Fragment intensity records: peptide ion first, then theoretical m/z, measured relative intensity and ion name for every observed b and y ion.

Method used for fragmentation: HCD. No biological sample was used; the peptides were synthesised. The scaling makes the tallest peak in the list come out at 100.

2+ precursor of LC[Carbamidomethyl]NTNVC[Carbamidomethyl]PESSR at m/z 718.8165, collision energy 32
pk 175.119 7 (y1)
pk 262.151 6 (y2)
pk 274.122 45 (b2)
pk 349.183 16 (y3)
pk 368.158 2 (y6 2+)
pk 388.165 7 (b3)
pk 478.226 4 (y4)
pk 489.213 7 (b4)
pk 575.278 77 (y5)
pk 603.255 3 (b5)
pk 662.274 3 (y11 2+)
pk 702.324 8 (b6)
pk 735.309 100 (y6)
pk 834.377 36 (y7)
pk 862.355 2 (b7)
pk 948.420 42 (y8)
pk 1049.468 29 (y9)
pk 1163.511 67 (y10)
pk 1323.542 4 (y11)

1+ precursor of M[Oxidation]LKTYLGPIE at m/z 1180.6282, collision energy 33
pk 148.060 3 (y1)
pk 261.127 81 (b2)
pk 358.197 71 (y3)
pk 389.222 79 (b3)
pk 415.219 73 (y4)
pk 490.269 100 (b4)
pk 528.303 31 (y5)
pk 653.333 74 (b5)
pk 691.366 18 (y6)
pk 766.417 71 (b6)
pk 792.414 9 (y7)
pk 823.438 24 (b7)
pk 920.509 38 (y8)
pk 1033.575 23 (b9)
pk 1033.593 23 (y9)

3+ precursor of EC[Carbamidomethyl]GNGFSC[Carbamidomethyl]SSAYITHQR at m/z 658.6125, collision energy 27
pk 175.119 5 (y1)
pk 290.081 5 (b2)
pk 440.236 14 (y3)
pk 488.254 7 (y8 2+)
pk 531.770 8 (y9 2+)
pk 541.284 33 (y4)
pk 611.785 29 (y10 2+)
pk 654.368 16 (y5)
pk 655.301 100 (y11 2+)
pk 728.836 32 (y12 2+)
pk 757.346 62 (y13 2+)
pk 814.368 24 (y14 2+)
pk 817.432 22 (y6)
pk 842.878 78 (y15 2+)
pk 888.469 7 (y7)
pk 975.501 14 (y8)
pk 1062.533 14 (y9)
pk 1309.595 4 (y11)

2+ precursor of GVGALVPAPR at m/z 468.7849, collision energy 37
pk 157.097 19 (b2)
pk 175.119 16 (y1)
pk 214.119 28 (b3)
pk 272.172 10 (y2)
pk 285.156 12 (b4)
pk 343.209 3 (y3)
pk 398.240 4 (b5)
pk 440.262 100 (y4)
pk 539.330 31 (y5)
pk 652.414 31 (y6)
pk 723.451 7 (y7)
pk 780.473 43 (y8)

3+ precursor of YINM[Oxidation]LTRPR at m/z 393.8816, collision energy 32
pk 175.119 17 (y1)
pk 265.164 5 (y4 2+)
pk 272.172 28 (y2)
pk 277.155 4 (b2)
pk 321.706 14 (y5 2+)
pk 395.224 9 (y6 2+)
pk 428.273 5 (y3)
pk 452.245 100 (y7 2+)
pk 508.787 49 (y8 2+)
pk 529.320 13 (y4)
pk 642.405 12 (y5)

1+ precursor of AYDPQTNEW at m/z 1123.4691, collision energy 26
pk 334.140 2 (y2)
pk 350.135 4 (b3)
pk 447.187 2 (b4)
pk 448.183 2 (y3)
pk 549.230 7 (y4)
pk 575.246 15 (b5)
pk 676.294 27 (b6)
pk 677.289 3 (y5)
pk 774.342 100 (y6)
pk 790.337 16 (b7)
pk 889.369 18 (y7)
pk 919.379 53 (b8)
pk 1052.432 1 (y8)

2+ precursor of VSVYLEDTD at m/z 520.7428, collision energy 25
pk 134.045 5 (y1)
pk 187.108 100 (b2)
pk 235.092 4 (y2)
pk 286.176 12 (b3)
pk 350.119 2 (y3)
pk 449.239 9 (b4)
pk 562.324 3 (b5)
pk 691.366 3 (b6)
pk 755.309 4 (y6)
pk 854.378 3 (y7)
pk 941.410 5 (y8)

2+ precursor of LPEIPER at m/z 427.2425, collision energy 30
pk 175.119 7 (y1)
pk 211.144 5 (b2)
pk 257.653 1 (y4 2+)
pk 304.162 1 (y2)
pk 322.174 1 (y5 2+)
pk 340.187 14 (b3)
pk 370.701 100 (y6 2+)
pk 401.214 40 (y3)
pk 453.271 1 (b4)
pk 514.298 32 (y4)
pk 643.341 40 (y5)
pk 740.394 26 (y6)

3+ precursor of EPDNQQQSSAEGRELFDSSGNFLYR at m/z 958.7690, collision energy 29
pk 175.119 16 (y1)
pk 227.103 7 (b2)
pk 338.182 3 (y2)
pk 584.231 8 (b5)
pk 712.290 9 (b6)
pk 769.399 9 (y6)
pk 802.397 5 (y13 2+)
pk 830.908 53 (y14 2+)
pk 856.431 12 (y7)
pk 895.429 18 (y15 2+)
pk 930.947 20 (y16 2+)
pk 943.463 47 (y8)
pk 974.463 40 (y17 2+)
pk 1017.979 100 (y18 2+)
pk 1058.490 21 (y9)
pk 1082.009 74 (y19 2+)
pk 1146.038 30 (y20 2+)
pk 1205.559 23 (y10)
pk 1318.643 8 (y11)